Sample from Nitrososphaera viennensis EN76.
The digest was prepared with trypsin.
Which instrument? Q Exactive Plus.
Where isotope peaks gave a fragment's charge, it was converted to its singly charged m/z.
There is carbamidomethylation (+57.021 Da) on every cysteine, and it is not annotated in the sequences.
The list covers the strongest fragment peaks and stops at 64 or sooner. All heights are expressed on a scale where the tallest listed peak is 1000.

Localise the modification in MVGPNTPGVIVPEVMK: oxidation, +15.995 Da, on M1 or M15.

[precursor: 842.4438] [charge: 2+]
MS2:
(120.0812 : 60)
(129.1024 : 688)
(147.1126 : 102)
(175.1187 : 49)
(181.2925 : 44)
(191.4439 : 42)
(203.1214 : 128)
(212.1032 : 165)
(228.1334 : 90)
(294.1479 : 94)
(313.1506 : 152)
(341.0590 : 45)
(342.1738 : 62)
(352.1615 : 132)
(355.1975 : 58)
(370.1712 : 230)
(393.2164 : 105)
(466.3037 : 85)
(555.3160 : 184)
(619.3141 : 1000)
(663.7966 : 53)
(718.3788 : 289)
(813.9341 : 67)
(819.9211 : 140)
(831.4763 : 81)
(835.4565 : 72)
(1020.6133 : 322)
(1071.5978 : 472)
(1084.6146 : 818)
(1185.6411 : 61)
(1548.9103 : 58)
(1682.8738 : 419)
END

Putting the modification on M15 matches y5 at 619.3141, y6 at 718.3788 and y10 at 1084.6146; putting it on M1 does not. Modification site M15, peptide MVGPNTPGVIVPEVM(+15.99)K.

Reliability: 0.99
Explained peaks:
129.1024  y1-H2O
147.1126  y1
203.1214  a2
212.1032  int(PN)
294.1479  y2
313.1506  int(PNT)
355.1975  int(TPGV)
370.1712  int(GPNT)
393.2164  y3
466.3037  int(PGVIV)
555.3160  y5-CH4SO
619.3141  y5
718.3788  y6
831.4763  y7
1020.6133  y10-CH4SO
1084.6146  y10
1185.6411  y11